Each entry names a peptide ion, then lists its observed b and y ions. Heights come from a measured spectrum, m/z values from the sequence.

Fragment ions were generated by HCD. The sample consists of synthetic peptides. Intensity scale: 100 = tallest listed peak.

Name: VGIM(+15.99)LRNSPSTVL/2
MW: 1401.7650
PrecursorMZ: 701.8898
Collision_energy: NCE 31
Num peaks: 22
132.102 28 y1+
157.097 8 b2+
231.170 85 y2+
270.181 23 b3+
332.218 10 y3+
400.726 5 b7++
417.217 26 b4+
444.242 31 b8++
492.768 38 b9++
516.303 26 y5+
536.284 36 b10++
586.808 46 b11++
636.342 13 b12++
686.402 18 b6+
800.445 18 b7+
873.479 26 y8+
887.477 100 b8+
986.563 21 y9+
1071.562 38 b10+
1133.598 26 y10+
1172.609 77 b11+
1271.678 8 b12+

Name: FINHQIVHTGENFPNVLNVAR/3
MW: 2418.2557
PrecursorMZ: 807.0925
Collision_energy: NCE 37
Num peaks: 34
175.119 16 y1+
246.156 5 y2+
261.160 10 b2+
345.224 4 y3+
375.203 3 b3+
441.761 6 y8++
459.267 12 y4+
495.269 5 b8++
512.262 8 b4+
545.793 3 b9++
572.352 22 y5+
574.304 2 b10++
638.825 6 b11++
640.320 20 b5+
671.420 13 y6+
695.847 9 b12++
753.404 16 b6+
769.381 3 b13++
784.402 3 y14++
785.463 20 y7+
852.473 19 b7+
882.516 100 y8+
989.532 4 b8+
1023.037 1 y18++
1029.584 13 y9+
1090.579 1 b9+
1143.627 12 y10+
1272.670 3 y11+
1276.643 1 b11+
1329.691 12 y12+
1390.686 2 b12+
1430.739 8 y13+
1567.798 5 y14+
1666.866 2 y15+

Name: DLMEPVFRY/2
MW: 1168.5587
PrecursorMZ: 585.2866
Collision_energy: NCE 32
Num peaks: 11
182.081 6 y1+
229.118 32 b2+
338.182 2 y2+
341.190 12 y5++
360.159 8 b3+
485.251 7 y3+
489.201 1 b4+
584.319 4 y4+
681.372 100 y5+
810.414 27 y6+
941.455 27 y7+

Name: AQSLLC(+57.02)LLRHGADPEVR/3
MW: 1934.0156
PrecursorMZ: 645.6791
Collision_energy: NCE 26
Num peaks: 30
175.119 4 y1+
200.103 34 b2+
274.187 19 y2+
287.135 10 b3+
400.219 3 b4+
440.717 2 y8++
500.283 53 y4+
513.303 2 b5+
518.768 8 y9++
528.305 1 b9++
575.310 5 y10++
596.835 4 b10++
615.310 2 y5+
625.345 4 b11++
631.852 6 y11++
660.864 2 b12++
686.347 2 y6+
711.867 28 y12++
718.377 27 b13++
743.368 6 y7+
768.409 31 y13++
824.951 17 y14++
831.425 11 b15++
868.467 100 y15++
880.427 4 y8+
880.959 1 b16++
932.497 1 y16++
1036.528 3 y9+
1055.603 2 b9+
1149.612 2 y10+

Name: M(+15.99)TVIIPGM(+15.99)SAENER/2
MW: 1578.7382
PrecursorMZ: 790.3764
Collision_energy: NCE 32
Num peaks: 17
175.119 7 y1+
249.090 66 b2+
348.159 60 b3+
418.204 5 y3+
461.243 40 b4+
503.717 11 y9++
547.247 1 y4+
560.259 4 y10++
574.327 4 b5+
618.284 2 y5+
705.316 5 y6+
852.352 2 y7+
909.373 4 y8+
1006.426 100 y9+
1119.510 21 y10+
1232.594 16 y11+
1331.662 4 y12+

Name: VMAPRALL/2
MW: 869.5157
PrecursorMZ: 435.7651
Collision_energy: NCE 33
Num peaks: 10
132.102 4 y1+
231.116 26 b2+
285.192 4 y5++
302.153 2 b3+
472.324 4 y4+
569.377 52 y5+
626.344 1 b6+
640.414 100 y6+
739.428 2 b7+
771.455 39 y7+

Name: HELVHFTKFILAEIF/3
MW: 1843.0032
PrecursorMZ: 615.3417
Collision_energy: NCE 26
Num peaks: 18
166.086 34 y1+
267.109 3 b2+
279.170 17 y2+
308.664 3 b5++
380.193 1 b3+
382.198 2 b6++
479.261 5 b4+
496.769 1 b8++
570.303 3 b9++
614.852 4 y10++
616.320 4 b5+
626.846 8 b10++
683.382 11 y11++
718.906 12 b12++
763.389 3 b6+
783.427 100 b13++
839.969 20 b14++
864.436 1 b7+

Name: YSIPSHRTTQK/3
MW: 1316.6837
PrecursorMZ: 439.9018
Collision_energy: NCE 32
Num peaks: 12
147.113 5 y1+
251.103 11 b2+
385.717 7 y6++
429.233 9 y7++
477.267 2 y4+
477.759 100 y8++
534.301 11 y9++
577.817 8 y10++
633.368 4 y5+
770.427 6 y6+
857.459 10 y7+
954.512 18 y8+

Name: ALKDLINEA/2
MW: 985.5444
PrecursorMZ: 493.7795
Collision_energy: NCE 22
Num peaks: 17
185.128 40 b2+
219.098 25 y2+
313.223 5 b3+
327.713 2 b6++
333.140 60 y3+
384.734 25 b7++
446.225 14 y4+
449.256 80 b8++
458.261 4 y8++
541.334 39 b5+
559.309 2 y5+
654.419 100 b6+
674.336 4 y6+
768.461 59 b7+
802.430 49 y7+
897.504 14 b8+
915.515 4 y8+

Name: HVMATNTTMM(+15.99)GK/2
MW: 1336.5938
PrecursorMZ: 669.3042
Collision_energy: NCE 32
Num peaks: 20
147.113 5 y1+
204.134 12 y2+
237.135 100 b2+
351.170 19 y3+
368.175 9 b3+
439.212 8 b4+
482.210 10 y4+
540.260 3 b5+
583.258 7 y5+
654.303 2 b6+
684.305 6 y6+
755.350 3 b7+
798.348 6 y7+
856.398 4 b8+
899.396 9 y8+
970.433 15 y9+
987.439 4 b9+
1101.474 51 y10+
1134.474 1 b10+
1200.542 11 y11+

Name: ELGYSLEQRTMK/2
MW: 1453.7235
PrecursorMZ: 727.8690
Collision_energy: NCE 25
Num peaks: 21
147.113 28 y1+
243.134 23 b2+
278.153 10 y2+
300.155 22 b3+
379.201 8 y3+
463.219 9 b4+
496.763 11 y8++
535.302 12 y4+
550.251 9 b5+
578.295 24 y9++
589.296 7 b10++
606.806 100 y10++
663.361 84 y5+
792.403 30 y6+
905.487 33 y7+
992.519 84 y8+
1076.537 5 b9+
1155.583 10 y9+
1177.585 7 b10+
1212.604 44 y10+
1308.625 31 b11+

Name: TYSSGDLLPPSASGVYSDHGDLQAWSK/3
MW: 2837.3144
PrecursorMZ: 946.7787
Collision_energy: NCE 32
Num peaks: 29
147.113 3 y1+
234.145 7 y2+
265.118 10 b2+
352.150 4 b3+
420.224 12 y3+
491.261 9 y4+
611.231 4 b6+
619.320 3 y5+
703.820 1 y12++
724.315 6 b7+
732.404 8 y6+
825.381 2 y15++
837.399 4 b8+
847.431 1 y7+
860.900 2 y16++
904.452 9 y8+
952.942 12 y18++
1001.469 100 y19++
1041.511 10 y9+
1058.011 3 y20++
1156.538 3 y10+
1174.537 1 b23++
1243.570 4 y11+
1406.634 5 y12+
1505.702 1 y13+
1562.723 2 y14+
1649.755 2 y15+
1807.825 1 y17+
1904.877 2 y18+

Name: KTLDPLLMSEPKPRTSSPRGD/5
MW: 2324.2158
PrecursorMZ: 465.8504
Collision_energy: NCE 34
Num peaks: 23
134.045 37 y1+
191.066 1 y2+
229.634 1 b4++
230.150 3 b2+
278.160 2 b5++
343.234 10 b3+
399.883 11 y11+++
438.220 4 y8++
458.261 44 b4+
471.908 7 y13+++
486.746 21 y9++
515.588 27 y14+++
550.794 7 y10++
553.282 22 y15+++
555.314 21 b5+
599.320 87 y11++
663.842 11 y12++
668.398 11 b6+
699.365 4 y19+++
707.358 100 y13++
712.393 6 b19+++
772.878 34 y14++
829.420 4 y15++

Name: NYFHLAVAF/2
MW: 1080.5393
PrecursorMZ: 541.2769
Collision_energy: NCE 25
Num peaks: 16
166.086 100 y1+
237.123 64 y2+
278.114 5 b2+
336.192 3 y3+
373.685 7 b6++
423.219 6 b7++
425.182 1 b3+
458.737 4 b8++
562.241 8 b4+
657.372 1 y6+
675.325 16 b5+
746.362 50 b6+
804.440 11 y7+
845.430 79 b7+
916.468 55 b8+
967.504 1 y8+